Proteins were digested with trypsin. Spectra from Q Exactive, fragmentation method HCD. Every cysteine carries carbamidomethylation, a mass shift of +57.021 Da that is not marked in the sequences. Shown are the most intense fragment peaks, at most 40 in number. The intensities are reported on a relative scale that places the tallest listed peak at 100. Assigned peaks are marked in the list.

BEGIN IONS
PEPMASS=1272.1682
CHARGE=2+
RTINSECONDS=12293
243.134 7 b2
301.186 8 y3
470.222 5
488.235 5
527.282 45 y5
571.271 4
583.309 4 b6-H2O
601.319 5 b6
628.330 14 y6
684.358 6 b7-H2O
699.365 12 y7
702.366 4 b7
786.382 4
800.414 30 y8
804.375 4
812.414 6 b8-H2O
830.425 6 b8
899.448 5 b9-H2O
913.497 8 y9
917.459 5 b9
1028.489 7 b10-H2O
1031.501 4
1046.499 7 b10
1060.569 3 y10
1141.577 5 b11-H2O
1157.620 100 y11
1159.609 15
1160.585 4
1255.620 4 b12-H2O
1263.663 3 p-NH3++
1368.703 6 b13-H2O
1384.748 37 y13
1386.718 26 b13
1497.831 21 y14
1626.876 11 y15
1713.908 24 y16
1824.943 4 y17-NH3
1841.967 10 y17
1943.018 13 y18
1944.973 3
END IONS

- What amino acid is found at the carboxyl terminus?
  Lysine (K).

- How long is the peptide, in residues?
  The peptide is 24 residues long.

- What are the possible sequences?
  IELSSATQSEINLPFITATPEGPK [0.99]

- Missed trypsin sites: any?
  Missed cleavages: none.

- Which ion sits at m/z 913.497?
  The annotation at m/z 913.497 is y9, which stands for the last 9 residues (ITATPEGPK), charge 1+.

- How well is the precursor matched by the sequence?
  The calculated m/z equals 1272.1656; accordingly, the error equals +2.0 ppm.